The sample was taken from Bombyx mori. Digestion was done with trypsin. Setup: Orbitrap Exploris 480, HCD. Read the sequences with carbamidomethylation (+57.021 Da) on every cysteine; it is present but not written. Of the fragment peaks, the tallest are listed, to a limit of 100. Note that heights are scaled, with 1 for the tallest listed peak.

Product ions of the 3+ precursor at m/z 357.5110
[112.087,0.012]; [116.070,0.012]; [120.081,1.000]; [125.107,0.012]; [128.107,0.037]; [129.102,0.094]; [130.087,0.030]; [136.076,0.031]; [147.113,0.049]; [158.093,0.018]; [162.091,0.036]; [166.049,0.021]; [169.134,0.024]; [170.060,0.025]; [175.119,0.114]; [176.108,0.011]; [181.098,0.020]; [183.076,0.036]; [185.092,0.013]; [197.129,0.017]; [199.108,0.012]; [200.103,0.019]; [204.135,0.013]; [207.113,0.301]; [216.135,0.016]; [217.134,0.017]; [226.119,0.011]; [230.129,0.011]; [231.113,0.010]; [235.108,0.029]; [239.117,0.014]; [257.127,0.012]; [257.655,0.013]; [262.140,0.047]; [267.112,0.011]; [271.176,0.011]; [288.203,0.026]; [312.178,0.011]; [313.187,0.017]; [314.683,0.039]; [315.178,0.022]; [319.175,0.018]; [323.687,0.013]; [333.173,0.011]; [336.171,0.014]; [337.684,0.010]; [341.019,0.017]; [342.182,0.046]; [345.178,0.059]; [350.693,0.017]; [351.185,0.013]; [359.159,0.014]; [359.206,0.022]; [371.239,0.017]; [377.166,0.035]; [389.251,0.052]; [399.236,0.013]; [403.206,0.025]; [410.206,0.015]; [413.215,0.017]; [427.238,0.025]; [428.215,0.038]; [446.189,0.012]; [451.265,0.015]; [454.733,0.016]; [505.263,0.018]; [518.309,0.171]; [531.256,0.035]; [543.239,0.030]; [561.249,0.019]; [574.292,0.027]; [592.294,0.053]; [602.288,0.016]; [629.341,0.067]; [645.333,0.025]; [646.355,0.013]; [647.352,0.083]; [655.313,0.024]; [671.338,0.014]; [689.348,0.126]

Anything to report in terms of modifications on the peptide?
Yes. What should be reported: deamidation on N8.

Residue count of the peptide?
Its length is 9 residues.

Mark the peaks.
147.113 (y1 +K), 262.140 (y2 +N[+0.9840]), 377.166 (y3 +D), 505.263 (y4 +K), 592.294 (y5 +S), 689.348 (y6 +P), 345.178 (y6^2+), 235.108 (b2 +FS), 129.102 (y1-H2O), 130.087 (y1-NH3), 359.159 (y3-H2O), 671.338 (y6-H2O), 336.171 (y6-H2O^2+), 207.113 (a2), 185.092 (int(PS)), 216.135 (int(SK)), 313.187 (int(PSK)), 428.215 (int(PSKD)), 446.189 (int(SKDN[+0.9840])), 543.239 (int(PSKDN[+0.9840])), 120.081 (imm F)

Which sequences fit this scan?
FSFPSKDN[+0.9840]K
ID confidence: 0.99
Other candidates: none

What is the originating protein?
Vitellogenin (VG, Q27309), residues 963 to 971; number of other genes with the same peptide: 1.

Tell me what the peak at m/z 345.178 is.
The ion at m/z 345.178 is y6^2+, corresponding to the last 6 residues (PSKDNK), charge 2+.

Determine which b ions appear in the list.
b2.